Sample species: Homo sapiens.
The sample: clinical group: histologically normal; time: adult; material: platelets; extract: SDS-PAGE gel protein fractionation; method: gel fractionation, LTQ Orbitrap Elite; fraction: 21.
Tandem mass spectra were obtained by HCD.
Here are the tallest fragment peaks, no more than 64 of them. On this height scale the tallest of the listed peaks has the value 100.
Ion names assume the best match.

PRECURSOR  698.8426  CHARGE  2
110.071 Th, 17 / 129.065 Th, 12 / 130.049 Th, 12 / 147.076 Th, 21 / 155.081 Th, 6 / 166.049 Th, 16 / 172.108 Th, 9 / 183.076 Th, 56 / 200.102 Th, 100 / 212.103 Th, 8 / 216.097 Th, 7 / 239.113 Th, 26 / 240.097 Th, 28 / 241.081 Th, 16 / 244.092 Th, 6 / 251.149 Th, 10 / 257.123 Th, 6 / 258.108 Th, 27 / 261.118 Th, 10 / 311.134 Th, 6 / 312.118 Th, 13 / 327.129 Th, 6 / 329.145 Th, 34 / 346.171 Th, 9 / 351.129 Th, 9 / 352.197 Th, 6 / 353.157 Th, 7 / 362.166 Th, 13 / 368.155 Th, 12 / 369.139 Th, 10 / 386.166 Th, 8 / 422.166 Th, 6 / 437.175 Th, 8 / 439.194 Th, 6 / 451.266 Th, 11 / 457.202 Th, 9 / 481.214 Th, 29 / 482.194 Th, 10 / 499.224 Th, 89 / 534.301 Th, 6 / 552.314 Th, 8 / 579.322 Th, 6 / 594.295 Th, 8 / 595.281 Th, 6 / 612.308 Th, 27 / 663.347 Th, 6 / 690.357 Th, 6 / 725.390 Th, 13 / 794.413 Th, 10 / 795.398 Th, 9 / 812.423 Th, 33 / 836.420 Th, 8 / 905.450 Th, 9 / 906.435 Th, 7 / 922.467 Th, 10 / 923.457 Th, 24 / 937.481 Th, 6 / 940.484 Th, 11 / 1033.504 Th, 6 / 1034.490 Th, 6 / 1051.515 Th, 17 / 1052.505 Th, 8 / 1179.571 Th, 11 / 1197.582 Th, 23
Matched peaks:
147.076 → y1 +Q
261.118 → y2 +N
362.166 → y3 +T
499.224 → y4 +H
612.308 → y5 +I
725.390 → y6 +L
812.423 → y7 +S
940.484 → y8 +Q
1197.582 → y10 +EQ
200.102 → b2 +AQ
329.145 → b3 +E
457.202 → b4 +Q
129.065 → y1-H2O
130.049 → y1-NH3
244.092 → y2-NH3
481.214 → y4-H2O
482.194 → y4-NH3
594.295 → y5-H2O
595.281 → y5-NH3
794.413 → y7-H2O
795.398 → y7-NH3
922.467 → y8-H2O
923.457 → y8-NH3
1051.515 → y9-NH3
1179.571 → y10-H2O
183.076 → b2-NH3
311.134 → b3-H2O
312.118 → b3-NH3
439.194 → b4-H2O
172.108 → a2
216.097 → internal-QS
239.113 → internal-HT
240.097 → internal-QE-H2O
251.149 → internal-IH
257.123 → internal-QQ
258.108 → internal-QE
352.197 → internal-IHT
353.157 → internal-HTN
368.155 → internal-QEQ-H2O
386.166 → internal-QEQ
451.266 → internal-SLIH
110.071 → immonium H
Likeliest peptide: AQEQQSLIHTNQ
Probability: 99%
Alternatives: none close
Formula: C57H93N19O22; Calculated monoisotopic mass: 1395.6743 Da; Precursor mass error: -2.6 ppm; Source protein: Multimerin-1 (MMRN1, Q13201); Residues: 284-295; Precursor neutral mass: 1395.671 Da; Stretches of unproven order: A1-Q2